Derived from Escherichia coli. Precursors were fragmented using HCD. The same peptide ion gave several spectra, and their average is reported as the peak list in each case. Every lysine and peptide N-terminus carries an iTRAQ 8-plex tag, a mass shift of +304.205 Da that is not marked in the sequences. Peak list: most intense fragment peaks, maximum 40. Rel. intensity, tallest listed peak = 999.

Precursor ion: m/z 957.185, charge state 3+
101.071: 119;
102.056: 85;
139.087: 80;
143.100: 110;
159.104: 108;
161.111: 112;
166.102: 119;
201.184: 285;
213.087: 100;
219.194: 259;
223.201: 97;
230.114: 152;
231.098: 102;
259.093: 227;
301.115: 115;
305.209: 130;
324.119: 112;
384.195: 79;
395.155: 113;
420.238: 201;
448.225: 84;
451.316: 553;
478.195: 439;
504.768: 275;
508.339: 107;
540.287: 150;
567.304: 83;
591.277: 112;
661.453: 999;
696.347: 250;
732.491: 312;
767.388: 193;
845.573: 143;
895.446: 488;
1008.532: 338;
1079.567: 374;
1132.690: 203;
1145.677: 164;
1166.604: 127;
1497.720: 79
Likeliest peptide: DFEAQLASTETQVGNELAPLK - 0.99
Theoretical neutral mass: 2868.5330 Da
Bond coverage: 14 of 20
Source protein: High-affinity zinc uptake system protein ZnuA (znuA, P39172)
Protein's organism: Escherichia coli
Order not shown by the fragments: T9-T11, Q12-V13, G14-E16, P19-L20
Marked peaks:
| m/z | ion |
|---|---|
| 661.45 | y3 |
| 451.32 | y1 |
| 895.45 | b5 |
| 1079.57 | b7 |
| 1008.53 | b6 |
| 732.49 | y4 |
| 696.35 | b3 |
| 420.24 | b1 |
| 767.39 | b4 |
| 1145.68 | y8 |
| 230.11 | int TQ |
| 845.57 | y5 |
| 305.21 | cleaved tag |
| 1166.60 | b8 |
| 101.07 | immonium Q |
| 301.12 | int GNE |
| 231.10 | int TE |
| 213.09 | int TE-18 |
| 102.06 | immonium E |
| 567.30 | b2 |
| 1497.72 | b11 |